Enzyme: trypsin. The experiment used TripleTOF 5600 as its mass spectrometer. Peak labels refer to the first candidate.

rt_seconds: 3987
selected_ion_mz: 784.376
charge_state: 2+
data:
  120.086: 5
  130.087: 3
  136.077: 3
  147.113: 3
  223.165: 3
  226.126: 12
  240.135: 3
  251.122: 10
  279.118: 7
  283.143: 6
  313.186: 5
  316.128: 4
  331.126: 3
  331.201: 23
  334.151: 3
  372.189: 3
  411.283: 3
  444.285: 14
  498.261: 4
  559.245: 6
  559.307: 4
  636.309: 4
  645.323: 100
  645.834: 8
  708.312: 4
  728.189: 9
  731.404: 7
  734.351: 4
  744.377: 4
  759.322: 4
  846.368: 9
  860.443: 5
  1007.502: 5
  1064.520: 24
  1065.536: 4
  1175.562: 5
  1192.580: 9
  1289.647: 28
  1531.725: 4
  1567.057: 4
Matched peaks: 147.113 -> y1 +K, 331.201 -> y3 +PS, 444.285 -> y4 +L, 559.307 -> y5 +D, 731.404 -> y7 +TA, 860.443 -> y8 +E, 1007.502 -> y9 +F, 1064.520 -> y10 +G, 1192.580 -> y11 +Q, 1289.647 -> y12 +P, 645.323 -> y12++, 279.118 -> b2 +MF, 708.312 -> b6, 130.087 -> y1-NH3, 313.186 -> y3-H2O, 1175.562 -> y11-NH3, 636.309 -> y12-H2O++, 251.122 -> a2, 283.143 -> PQG internal
Sequence: MFPQGFETADLPSK
Est. probability: 0.99
Modified residues: none | Chemical formula: C71H106N16O22S | Matched intensity: 73%